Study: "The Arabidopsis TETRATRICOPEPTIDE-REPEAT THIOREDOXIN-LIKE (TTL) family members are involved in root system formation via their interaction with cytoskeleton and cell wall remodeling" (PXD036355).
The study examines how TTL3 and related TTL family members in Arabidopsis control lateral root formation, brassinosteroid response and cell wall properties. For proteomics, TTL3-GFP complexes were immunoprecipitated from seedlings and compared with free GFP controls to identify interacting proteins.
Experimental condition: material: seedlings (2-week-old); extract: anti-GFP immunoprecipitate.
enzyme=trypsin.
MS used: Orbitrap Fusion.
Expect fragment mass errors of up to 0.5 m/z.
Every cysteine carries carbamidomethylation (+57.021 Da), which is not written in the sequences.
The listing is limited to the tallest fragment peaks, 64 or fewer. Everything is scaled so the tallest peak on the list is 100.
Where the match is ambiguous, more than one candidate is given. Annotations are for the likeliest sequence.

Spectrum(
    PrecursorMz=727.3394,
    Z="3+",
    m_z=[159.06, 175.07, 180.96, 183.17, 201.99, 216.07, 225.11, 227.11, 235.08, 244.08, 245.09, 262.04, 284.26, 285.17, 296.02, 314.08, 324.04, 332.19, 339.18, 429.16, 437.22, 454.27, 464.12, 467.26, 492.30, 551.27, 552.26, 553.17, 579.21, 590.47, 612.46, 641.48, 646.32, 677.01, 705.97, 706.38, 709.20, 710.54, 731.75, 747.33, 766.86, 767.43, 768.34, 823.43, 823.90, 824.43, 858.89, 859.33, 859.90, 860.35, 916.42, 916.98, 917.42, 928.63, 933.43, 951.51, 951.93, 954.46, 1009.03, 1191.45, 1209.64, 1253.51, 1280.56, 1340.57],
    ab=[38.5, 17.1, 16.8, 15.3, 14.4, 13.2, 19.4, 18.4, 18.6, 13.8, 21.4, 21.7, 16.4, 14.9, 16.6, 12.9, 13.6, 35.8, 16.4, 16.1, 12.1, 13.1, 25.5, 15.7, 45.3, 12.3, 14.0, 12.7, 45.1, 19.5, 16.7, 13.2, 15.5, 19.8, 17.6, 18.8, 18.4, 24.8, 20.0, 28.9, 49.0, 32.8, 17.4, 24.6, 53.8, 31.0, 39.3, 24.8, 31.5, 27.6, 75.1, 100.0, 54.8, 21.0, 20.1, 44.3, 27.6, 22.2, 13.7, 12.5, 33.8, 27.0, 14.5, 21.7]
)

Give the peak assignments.
y2 +QD: 262.04
y4 +DS: 464.12
b3 +IGI: 284.26
b5 +AH: 492.30
b6 +S: 579.21
b7^2 +P: 339.18
b8 +A: 747.33
b9 +W: 933.43
b9^2: 467.26
b11 +FE: 1209.64
b12 +A: 1280.56
b14^2 +HD: 766.86
b15^2 +L: 823.90
b16^2 +A: 858.89
b17^2 +D: 916.42
y2-H2O: 244.08
b13^2 or y12-NH3^2: 709.20
immonium W: 159.06

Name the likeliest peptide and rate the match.
IGIAHSPAWFEAHDLADSQD
Certainty: very high
Alternative assignments: none in contention

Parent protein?
Beta-glucosidase 23 (BGLU23, Q9SR37), residues 268 to 287 (not unique: other genes encoding it, 2).

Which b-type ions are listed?
b3, b5, b6, b7, b8, b9, b11, b12, b14, b15, b16 and b17.

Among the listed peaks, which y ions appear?
y2 and y4.